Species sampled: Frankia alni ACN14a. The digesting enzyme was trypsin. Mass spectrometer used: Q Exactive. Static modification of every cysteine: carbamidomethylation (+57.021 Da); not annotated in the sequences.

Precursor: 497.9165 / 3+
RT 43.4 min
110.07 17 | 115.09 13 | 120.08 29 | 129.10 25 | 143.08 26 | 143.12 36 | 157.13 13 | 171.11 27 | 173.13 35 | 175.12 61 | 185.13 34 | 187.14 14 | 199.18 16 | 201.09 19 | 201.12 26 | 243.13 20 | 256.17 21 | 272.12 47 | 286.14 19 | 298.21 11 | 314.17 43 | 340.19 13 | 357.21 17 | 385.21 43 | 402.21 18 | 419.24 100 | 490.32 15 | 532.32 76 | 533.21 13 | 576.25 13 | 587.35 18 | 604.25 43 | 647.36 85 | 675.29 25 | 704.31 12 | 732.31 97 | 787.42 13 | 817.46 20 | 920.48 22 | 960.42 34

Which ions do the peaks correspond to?
175.12 = y1 +R, 419.24 = y3 +PF, 532.32 = y4 +L, 647.36 = y5 +D, 817.46 = y7 +GL, 533.21 = b4, 604.25 = b5 +A, 675.29 = b6 +A, 732.31 = b7 +G, 960.42 = b9 +LD, 402.21 = y3-NH3, 576.25 = a5, 704.31 = a7, 115.09 = internal AA-CO, 143.08 = internal AA, 143.12 = internal GL-CO, 171.11 = internal GL, 286.14 = internal GLD, 120.08 = imm. F

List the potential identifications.
CRDTAAGLDLPFR
Confidence: 0.99